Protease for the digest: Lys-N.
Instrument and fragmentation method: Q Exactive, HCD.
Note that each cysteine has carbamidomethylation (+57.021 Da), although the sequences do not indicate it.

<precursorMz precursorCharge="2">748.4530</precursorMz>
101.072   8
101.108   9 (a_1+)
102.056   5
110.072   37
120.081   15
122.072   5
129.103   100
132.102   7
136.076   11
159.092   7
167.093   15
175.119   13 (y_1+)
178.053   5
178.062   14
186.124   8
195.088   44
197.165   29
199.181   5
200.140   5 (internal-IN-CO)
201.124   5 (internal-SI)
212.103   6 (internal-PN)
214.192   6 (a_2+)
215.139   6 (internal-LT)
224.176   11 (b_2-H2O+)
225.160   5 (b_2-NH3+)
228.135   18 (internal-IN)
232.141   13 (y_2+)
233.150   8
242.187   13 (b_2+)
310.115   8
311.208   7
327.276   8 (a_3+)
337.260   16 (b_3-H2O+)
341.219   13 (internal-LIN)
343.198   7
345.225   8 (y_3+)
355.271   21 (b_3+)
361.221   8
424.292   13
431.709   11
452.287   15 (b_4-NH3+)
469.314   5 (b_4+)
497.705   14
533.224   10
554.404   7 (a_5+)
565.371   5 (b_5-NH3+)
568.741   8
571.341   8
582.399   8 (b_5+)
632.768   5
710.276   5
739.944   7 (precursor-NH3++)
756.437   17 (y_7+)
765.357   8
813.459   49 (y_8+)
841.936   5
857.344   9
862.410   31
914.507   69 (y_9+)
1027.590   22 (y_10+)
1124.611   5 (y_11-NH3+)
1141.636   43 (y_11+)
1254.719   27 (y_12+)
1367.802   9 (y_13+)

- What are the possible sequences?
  {"KLINLTGPNSIIGR": 0.99}

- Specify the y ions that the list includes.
  y1, y2, y3, y7, y8, y9, y10, y11, y12 and y13.

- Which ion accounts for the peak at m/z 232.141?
  The ion y_2+ accounts for m/z 232.141: the last 2 residues (GR), charge 1+.

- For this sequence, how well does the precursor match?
  From the calculated m/z, 748.4514, an error of +2.2 ppm follows.